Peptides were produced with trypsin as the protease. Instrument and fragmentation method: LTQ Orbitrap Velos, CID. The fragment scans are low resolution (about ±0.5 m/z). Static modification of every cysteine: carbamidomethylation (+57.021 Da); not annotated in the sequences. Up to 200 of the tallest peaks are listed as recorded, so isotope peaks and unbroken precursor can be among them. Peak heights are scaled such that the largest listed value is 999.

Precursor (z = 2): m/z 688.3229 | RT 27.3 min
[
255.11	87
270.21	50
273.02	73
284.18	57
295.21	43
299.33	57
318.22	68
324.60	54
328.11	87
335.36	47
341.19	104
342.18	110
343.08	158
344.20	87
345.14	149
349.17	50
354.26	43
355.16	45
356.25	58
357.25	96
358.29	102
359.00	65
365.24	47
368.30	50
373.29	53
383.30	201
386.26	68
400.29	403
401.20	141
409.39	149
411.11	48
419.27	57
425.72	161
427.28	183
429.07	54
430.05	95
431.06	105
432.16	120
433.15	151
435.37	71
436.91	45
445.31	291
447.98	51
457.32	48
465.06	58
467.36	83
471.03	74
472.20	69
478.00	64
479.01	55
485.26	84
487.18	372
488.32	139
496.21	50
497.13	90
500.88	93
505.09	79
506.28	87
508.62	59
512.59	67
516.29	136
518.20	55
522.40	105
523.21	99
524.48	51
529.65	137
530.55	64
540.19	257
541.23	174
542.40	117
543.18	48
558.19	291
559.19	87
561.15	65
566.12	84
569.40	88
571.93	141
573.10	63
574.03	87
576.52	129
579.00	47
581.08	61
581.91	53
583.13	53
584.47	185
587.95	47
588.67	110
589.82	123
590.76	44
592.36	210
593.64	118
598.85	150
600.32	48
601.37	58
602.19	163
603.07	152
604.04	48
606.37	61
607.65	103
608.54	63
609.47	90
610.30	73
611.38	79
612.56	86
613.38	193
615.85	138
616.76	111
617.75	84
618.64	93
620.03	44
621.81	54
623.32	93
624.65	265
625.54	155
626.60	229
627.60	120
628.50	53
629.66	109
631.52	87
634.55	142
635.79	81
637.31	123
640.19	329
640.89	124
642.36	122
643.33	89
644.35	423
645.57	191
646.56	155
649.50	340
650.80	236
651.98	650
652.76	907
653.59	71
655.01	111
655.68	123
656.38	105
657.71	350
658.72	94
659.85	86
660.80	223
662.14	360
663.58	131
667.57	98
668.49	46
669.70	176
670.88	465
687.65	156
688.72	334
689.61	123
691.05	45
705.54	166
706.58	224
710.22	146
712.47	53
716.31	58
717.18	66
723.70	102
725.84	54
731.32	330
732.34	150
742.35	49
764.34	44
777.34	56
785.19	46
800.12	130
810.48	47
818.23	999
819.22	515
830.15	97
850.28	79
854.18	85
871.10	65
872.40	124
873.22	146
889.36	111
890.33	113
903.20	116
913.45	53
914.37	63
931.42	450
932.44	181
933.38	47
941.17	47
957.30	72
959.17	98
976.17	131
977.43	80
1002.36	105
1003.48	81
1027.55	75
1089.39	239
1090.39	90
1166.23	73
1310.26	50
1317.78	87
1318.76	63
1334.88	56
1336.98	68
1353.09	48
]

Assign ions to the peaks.
* 400.29 = y3 +PQR
* 487.18 = y4 +S
* 602.19 = y5 +D
* 731.32 = y6 +E
* 818.23 = y7 +S
* 931.42 = y8 +I
* 1002.36 = y9 +A
* 1089.39 = y10 +S
* 445.31 = b5
* 558.19 = b6 +I
* 889.36 = b9 +SED
* 913.45 = y8-18
* 914.37 = y8-17
* 270.21 = b3-17
* 356.25 = b4-18
* 427.28 = b5-18
* 540.19 = b6-18
* 401.20 = y3+i
* 488.32 = y4+i
* 559.19 = b6+i
* 732.34 = y6+i
* 819.22 = y7+i
* 932.44 = y8+i
* 1003.48 = y9+i
* 1090.39 = y10+i

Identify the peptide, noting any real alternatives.
TANSAISEDSPQR
ID confidence: 99%
Competing matches: none

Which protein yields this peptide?
Paraquat-inducible protein B (PqiB like) (PP_2577, Q88JS2), residues 488 to 500.